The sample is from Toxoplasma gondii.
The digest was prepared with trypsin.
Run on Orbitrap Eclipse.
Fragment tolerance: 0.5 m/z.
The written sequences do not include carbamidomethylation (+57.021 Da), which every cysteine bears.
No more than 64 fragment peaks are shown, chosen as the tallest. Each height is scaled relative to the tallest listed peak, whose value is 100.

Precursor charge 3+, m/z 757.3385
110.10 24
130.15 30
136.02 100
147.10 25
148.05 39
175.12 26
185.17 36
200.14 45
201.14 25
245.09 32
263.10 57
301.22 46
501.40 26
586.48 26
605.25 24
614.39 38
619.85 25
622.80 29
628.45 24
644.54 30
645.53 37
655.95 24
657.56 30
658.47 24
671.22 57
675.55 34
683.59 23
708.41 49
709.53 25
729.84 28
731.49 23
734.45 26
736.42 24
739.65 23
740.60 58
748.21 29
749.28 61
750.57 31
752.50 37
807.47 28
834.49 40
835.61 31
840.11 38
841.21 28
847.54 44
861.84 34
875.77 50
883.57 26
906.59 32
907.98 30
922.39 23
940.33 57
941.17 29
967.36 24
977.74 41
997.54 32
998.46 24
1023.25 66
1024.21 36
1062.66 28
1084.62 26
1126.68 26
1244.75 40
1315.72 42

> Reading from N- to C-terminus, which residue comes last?
Glutamate [E].

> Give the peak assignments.
148.05 is y1 +E, 263.10 is y2 +D, 807.47 is y7, 906.59 is y8 +V, 301.22 is b2 +HY, 501.40 is b4 +EA, 614.39 is b5 +L, 671.22 is b6 +G, 834.49 is b7 +Y, 997.54 is b8 +Y, 605.25 is b10++ +PN, 840.11 is b14++, 875.77 is b15++ +A, 940.33 is b16++ +E, 708.41 is b18+++ +ED, 130.15 is y1-H2O, 628.45 is y11-H2O++, 110.10 is immonium H, 136.02 is immonium Y, 998.46 is b8 isotope

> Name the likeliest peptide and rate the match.
HYEALGYYPNRVTNAEEDE
Est. probability: 0.99

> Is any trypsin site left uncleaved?
Yes, 1; the enzyme did not cut after R11.

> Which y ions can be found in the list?
y1, y2, y7 and y8.

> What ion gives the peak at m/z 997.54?
m/z 997.54, ion b8, the first 8 residues (HYEALGYY), charge 1+.

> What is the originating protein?
NADH-ubiquinone reductase complex 1 MLRQ subunit (TGME49_306670, A0A125YY21), residues 202 to 220.